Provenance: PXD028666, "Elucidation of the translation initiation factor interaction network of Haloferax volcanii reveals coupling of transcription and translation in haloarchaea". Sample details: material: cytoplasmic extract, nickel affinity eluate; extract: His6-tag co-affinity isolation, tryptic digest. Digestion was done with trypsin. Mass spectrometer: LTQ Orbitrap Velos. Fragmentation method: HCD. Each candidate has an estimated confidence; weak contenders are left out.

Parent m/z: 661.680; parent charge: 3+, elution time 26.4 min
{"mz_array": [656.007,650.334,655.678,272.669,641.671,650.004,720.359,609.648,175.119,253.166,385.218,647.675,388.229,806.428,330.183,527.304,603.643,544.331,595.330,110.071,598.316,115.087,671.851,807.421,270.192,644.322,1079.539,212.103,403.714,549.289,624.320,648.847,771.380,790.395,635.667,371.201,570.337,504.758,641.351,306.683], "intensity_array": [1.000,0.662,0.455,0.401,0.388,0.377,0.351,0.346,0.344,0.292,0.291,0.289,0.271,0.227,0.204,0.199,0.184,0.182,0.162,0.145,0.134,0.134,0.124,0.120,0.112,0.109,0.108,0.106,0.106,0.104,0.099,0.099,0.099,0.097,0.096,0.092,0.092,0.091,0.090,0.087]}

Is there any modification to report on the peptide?
Affirmative: deamidation on N13.

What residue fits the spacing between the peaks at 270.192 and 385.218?
Measured gap 115.026 versus residue mass 115.027: a match to aspartate (D).

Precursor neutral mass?
It is 1982.018 Da, since (m/z − 1.00728) × 3 gives that value.

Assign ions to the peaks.
y1+ at 175.119, y3+ at 388.229, y4+ at 544.331, y4++ at 272.669, y5++ at 330.183, b2+ at 270.192, b3+ at 385.218, b5++ at 306.683, b11++ at 598.316, b13++ at 720.359, y3-NH3+ at 371.201, y4-NH3+ at 527.304, y6-NH3+ at 771.380, b2-NH3+ at 253.166, b5-NH3+ at 595.330, b7-NH3+ at 806.428, b7-NH3++ at 403.714, b9-NH3++ at 504.758, b10-NH3+ at 1079.539, p-H2O+++ at 655.678, p-NH3+++ at 656.007, internal PN at 212.103

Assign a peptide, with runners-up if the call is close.
1. LRDARPNMAAVEN(deam)RVNR (confident)